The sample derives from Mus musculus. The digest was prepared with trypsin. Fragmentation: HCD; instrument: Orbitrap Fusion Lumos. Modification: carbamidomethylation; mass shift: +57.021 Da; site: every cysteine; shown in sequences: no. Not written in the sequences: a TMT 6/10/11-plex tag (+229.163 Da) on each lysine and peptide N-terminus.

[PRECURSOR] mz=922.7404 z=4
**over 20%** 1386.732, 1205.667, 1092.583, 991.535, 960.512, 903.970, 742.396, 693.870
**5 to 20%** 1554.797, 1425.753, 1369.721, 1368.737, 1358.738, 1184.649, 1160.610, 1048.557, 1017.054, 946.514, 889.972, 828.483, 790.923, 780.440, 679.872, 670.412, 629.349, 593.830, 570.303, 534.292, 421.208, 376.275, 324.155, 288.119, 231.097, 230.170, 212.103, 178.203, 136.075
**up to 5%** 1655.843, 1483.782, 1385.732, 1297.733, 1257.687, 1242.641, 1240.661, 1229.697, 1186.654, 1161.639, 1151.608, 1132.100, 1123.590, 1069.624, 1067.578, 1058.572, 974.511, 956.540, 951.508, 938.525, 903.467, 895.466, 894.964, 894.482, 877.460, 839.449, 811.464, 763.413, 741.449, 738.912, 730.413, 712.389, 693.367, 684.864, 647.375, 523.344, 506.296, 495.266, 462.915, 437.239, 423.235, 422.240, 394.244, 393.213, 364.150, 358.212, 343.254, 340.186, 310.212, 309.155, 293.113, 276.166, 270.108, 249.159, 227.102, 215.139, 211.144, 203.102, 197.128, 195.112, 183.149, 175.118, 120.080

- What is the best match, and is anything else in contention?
  INSQRPFNAEPPPELLTEGYITPNPIFFTR
Est. probability: 0.99

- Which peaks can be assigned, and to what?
  903.970 b14^2
693.870 b10^2
991.535 y8
960.512 b15^2
1092.583 y9
1386.732 b10
742.396 b11^2
1205.667 y10
1425.753 y12
780.440 y6
421.208 int(EPPP)
1017.054 b16^2
136.075 imm(Y)
828.483 b5
1358.738 a10
790.923 b12^2
629.349 b9^2
1368.737 y11
1160.610 b19^2
534.292 int(PPPEL)
212.103 int(PN)
230.170 cleaved tag
1554.797 y13
570.303 y4
324.155 int(EPP)
288.119 int(TEG)
231.097 int(TE)
593.830 b8^2
1058.572 b17-H2O^2
894.482 y7
215.139 int(LT)
175.118 y1
1655.843 y14
877.460 y7-NH3
1483.782 b11
1067.578 b17^2
895.466 b14-H2O^2 isotope
197.128 int(LT-H2O)
974.511 y8-NH3
437.239 int(PPEL)
423.235 y3
183.149 int(PI-CO)
343.254 b1
1242.641 y22-H2O^2
1132.100 b18^2
1257.687 b9
763.413 y6-NH3
211.144 int(PI)
951.508 b15-H2O^2
647.375 int(PPPELL)
422.240 int(PNPI)
894.964 b14-H2O^2
358.212 int(PIF)
195.112 int(PP)
203.102 int(TE-CO)
227.102 int(EP)
276.166 y2
340.186 int(PEL)
1151.608 y20^2
1123.590 b18-NH3^2
120.080 imm(F)
270.108 int(TEG-H2O)
309.155 int(PNP)
811.464 b5-NH3
1229.697 a9
1240.661 b9-NH3
684.864 y11^2
1186.654 b8
839.449 b13^2

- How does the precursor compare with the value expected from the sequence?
  Since the calculated m/z is 922.7398, the error works out to +0.7 ppm.

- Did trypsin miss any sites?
  No site was missed.

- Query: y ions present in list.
  y1, y2, y3, y4, y6, y7, y8, y9, y10, y11, y12, y13, y14 and y20.